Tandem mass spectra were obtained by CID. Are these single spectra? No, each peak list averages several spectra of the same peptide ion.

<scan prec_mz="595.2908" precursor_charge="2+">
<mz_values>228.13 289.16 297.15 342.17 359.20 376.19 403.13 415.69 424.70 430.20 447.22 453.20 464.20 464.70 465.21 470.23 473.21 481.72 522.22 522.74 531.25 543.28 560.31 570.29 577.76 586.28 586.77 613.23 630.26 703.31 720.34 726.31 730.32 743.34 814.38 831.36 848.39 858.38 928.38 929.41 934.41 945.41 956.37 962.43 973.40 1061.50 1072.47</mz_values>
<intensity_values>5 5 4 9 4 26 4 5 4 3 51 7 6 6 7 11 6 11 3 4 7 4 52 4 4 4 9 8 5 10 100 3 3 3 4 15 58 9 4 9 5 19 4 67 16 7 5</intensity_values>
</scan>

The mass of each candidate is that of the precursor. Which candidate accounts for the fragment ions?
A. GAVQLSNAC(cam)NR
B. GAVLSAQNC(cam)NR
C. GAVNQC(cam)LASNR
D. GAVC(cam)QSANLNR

(C)

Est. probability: 0.99
Ions assigned: 289.16 [y2] | 376.19 [y3] | 447.22 [y4] | 560.31 [y5] | 720.34 [y6] | 848.39 [y7] | 424.70 [y7²⁺] | 962.43 [y8] | 481.72 [y8²⁺] | 1061.50 [y9] | 531.25 [y9²⁺] | 228.13 [b3] | 342.17 [b4] | 470.23 [b5] | 630.26 [b6] | 743.34 [b7] | 814.38 [b8] | 430.20 [y4-NH3] | 543.28 [y5-NH3] | 703.31 [y6-NH3] | 831.36 [y7-NH3] | 415.69 [y7-H2O²⁺] | 945.41 [y8-NH3] | 473.21 [y8-NH3²⁺] | 522.74 [y9-NH3²⁺] | 453.20 [b5-NH3] | 613.23 [b6-NH3] | 726.31 [b7-NH3] | 586.28 [p-H2O²⁺] | 586.77 [p-NH3²⁺] | 403.13 [internal NQC(cam)]